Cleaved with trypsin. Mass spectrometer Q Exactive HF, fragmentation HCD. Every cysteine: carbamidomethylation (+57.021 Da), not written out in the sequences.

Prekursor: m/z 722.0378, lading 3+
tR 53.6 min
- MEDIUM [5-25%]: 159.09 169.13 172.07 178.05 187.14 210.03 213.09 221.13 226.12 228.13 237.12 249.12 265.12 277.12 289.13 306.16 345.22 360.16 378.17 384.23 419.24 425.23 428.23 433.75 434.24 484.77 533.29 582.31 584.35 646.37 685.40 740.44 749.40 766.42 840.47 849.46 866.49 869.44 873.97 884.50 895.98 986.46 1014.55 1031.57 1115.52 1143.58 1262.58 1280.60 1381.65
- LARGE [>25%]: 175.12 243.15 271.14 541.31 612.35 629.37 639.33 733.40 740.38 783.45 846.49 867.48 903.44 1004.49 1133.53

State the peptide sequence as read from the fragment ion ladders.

For the precursor at m/z 722.0378 in charge state 3+, the neutral mass is 2163.092 Da.

In the y series, reading runs from the C-terminus and begins at water plus a proton (19.018):
y1 175.12: +156.10 = R
y2 306.16: +131.04 = M
y3 419.24: +113.08 = L/I
y4 582.31: +163.07 = Y
y5 639.33: +57.02 = G
y6 740.38: +101.05 = T
y7 903.44: +163.06 = Y
y8 1004.49: +101.05 = T
y9 1133.53: +129.04 = E
y10 1280.60: +147.07 = F
y11 1381.65: +101.05 = T
Delta (MH+ - last y): 782.45 = an open gap

Starting from a proton (1.007), the b series reads from the N-terminus:
b 428.23: +427.22 = an open gap
b 541.31: +113.08 = L/I
b 612.35: +71.04 = A
b 783.45: +171.10 = K(+43.01)
b 884.50: +101.05 = T
b 1031.57: +147.07 = F

Sequence with mass gaps: [gap 427.22]LAK(carb)TFETYTGYLMR. Each L may be isoleucine.

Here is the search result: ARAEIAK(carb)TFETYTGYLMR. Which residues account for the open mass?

427.22 = ARAE (calculated 427.218)
Calculated mass 2163.078 Da; observed 2163.092 Da.

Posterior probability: 0.90
Explained peaks: y1 = 175.12, y2 = 306.16, y3 = 419.24, y4 = 582.31, y5 = 639.33, y6 = 740.38, y7 = 903.44, y8 = 1004.49, y9 = 1133.53, y10 = 1280.60, y11 = 1381.65, b4 = 428.23, b5 = 541.31, b6 = 612.35, b7 = 783.45, b8 = 884.50, b9 = 1031.57, y2-NH3 = 289.13, y9-H2O = 1115.52, y10-H2O = 1262.58, b7-NH3 = 766.42, b8-H2O = 866.49, b8-NH3 = 867.48, b8-H2O^2 = 433.75, b8-NH3^2 = 434.24, b9-NH3 = 1014.55, b10-NH3 = 1143.58, a6 = 584.35, internal TF-CO = 221.13, internal TY-CO = 237.12, internal AK(carb) = 243.15, internal TF = 249.12, internal TY = 265.12, internal FE = 277.12, internal TFE-H2O = 360.16, internal TFE = 378.17